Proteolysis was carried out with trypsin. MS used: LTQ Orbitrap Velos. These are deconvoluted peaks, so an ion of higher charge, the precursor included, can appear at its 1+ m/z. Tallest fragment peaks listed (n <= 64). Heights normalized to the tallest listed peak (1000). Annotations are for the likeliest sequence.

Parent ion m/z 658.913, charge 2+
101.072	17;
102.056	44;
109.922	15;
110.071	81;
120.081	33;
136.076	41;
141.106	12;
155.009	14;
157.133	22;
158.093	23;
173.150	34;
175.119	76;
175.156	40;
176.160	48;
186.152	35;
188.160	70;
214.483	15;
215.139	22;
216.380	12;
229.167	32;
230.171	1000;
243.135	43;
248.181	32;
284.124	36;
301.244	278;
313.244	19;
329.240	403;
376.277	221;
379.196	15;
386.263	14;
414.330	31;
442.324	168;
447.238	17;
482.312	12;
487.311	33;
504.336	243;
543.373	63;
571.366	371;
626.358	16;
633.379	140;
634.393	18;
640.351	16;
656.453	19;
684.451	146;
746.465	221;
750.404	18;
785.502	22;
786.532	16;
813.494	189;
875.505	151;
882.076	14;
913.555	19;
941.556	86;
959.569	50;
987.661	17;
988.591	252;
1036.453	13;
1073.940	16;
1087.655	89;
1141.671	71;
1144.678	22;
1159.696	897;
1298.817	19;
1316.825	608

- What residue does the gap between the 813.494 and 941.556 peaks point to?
  They sit 128.062 apart, and that matches glutamine (Q) (residue mass 128.059).

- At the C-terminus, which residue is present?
  K, that is, lysine.

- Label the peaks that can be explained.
  imm(Q) (101.072), imm(E) (102.056), internal-LE-CO (215.139), tag ion (230.171), internal-LE (243.135), a(1) (301.244), b(1) (329.240), y(1) (376.277), a(2) (414.330), b(2) (442.324), y(2)-NH3 (487.311), y(2) (504.336), a(3) (543.373), b(3) (571.366), y(3) (633.379), a(4) (656.453), b(4) (684.451), y(4) (746.465), a(5) (785.502), b(5) (813.494), y(5) (875.505), a(6) (913.555), b(6) (941.556), y(6) (988.591), p (1316.825)

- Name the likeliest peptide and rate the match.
  [TMT6plex]-VLELEQK[TMT6plex]
Confidence: 0.99